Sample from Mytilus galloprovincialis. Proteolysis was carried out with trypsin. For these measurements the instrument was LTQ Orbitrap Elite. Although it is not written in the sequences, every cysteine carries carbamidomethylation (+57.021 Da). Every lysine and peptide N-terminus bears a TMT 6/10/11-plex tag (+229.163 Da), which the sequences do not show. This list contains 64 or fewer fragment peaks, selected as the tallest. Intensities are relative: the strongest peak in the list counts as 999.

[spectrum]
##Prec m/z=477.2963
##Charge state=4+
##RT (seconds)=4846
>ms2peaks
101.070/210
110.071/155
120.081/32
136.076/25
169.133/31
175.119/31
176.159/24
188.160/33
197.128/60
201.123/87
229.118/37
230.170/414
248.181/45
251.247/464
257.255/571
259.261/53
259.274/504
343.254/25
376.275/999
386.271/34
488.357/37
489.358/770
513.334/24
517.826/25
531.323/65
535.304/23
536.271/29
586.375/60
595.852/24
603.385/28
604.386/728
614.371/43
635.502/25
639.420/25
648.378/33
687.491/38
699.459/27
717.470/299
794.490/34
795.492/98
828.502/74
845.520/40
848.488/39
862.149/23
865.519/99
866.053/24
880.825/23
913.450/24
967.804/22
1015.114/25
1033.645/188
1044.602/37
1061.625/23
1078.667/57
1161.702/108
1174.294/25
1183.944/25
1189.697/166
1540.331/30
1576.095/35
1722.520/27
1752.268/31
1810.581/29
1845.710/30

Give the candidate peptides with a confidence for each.
RPRPEPVQLDLK (confident)

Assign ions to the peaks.
immonium Q 101.07 | internal PV-CO 169.13 | internal PV 197.13 | internal LD-CO 201.12 | internal LD 229.12 | tag ion 230.17 | y1 376.28 | b1 386.27 | y2 489.36 | b7²⁺ 531.32 | y3-H2O 586.38 | y3 604.39 | b3 639.42 | y4-H2O 699.46 | y4 717.47 | y5-NH3 828.50 | y5 845.52 | b5-NH3 848.49 | b5 865.52 | a8 1161.70 | b8 1189.70

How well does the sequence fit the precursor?
m/z (calc) = 477.2964; error = -0.2 ppm.

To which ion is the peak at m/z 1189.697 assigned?
The ion b8 gives the peak at m/z 1189.697; it corresponds to the first 8 residues (RPRPEPVQ), charge 1+.

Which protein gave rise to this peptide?
Aldehyde dehydrogenase (NAD+) (MGAL_10B059249, A0A8B6EPI5), residues 501 to 512.

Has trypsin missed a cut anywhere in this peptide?
The peptide contains none.